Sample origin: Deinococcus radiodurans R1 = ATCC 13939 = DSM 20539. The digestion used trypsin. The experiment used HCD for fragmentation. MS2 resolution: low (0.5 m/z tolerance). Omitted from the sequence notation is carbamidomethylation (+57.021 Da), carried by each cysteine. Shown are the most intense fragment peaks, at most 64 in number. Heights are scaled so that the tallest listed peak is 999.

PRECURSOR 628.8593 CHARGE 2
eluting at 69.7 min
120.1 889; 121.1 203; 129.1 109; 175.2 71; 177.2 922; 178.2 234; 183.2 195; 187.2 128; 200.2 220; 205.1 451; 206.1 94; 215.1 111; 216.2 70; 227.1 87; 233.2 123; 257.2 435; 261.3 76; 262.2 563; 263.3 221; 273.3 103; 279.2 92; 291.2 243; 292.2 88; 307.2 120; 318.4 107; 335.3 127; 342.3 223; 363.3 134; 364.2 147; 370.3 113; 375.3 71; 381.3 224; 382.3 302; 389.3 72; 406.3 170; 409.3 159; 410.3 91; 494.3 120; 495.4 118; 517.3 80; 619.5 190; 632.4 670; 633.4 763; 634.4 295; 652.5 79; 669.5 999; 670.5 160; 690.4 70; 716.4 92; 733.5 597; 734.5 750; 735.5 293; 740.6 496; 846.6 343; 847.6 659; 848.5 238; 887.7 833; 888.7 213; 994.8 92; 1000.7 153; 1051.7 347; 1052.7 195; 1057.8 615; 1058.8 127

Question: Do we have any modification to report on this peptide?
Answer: No.

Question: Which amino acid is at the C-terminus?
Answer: R, arginine.

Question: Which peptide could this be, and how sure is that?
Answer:
#1 AQGLFAPGVQIR, probability 99%

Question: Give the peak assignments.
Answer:
* 175.2 = y1
* 669.5 = y6
* 335.3 = y6^2
* 740.6 = y7
* 887.7 = y8
* 1000.7 = y9
* 1057.8 = y10
* 200.2 = b2
* 257.2 = b3
* 370.3 = b4
* 517.3 = b5
* 652.5 = y6-17
* 183.2 = b2-17
* 342.3 = a4
* 120.1 = F immonium
* 670.5 = y6 M+1
* 888.7 = y8 M+1
* 1058.8 = y10 M+1

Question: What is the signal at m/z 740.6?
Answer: What appears at m/z 740.6 is y7, namely the last 7 residues (APGVQIR), charge 1+.

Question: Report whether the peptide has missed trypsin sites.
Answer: Count: 0.

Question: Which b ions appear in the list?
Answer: b2, b3, b4 and b5.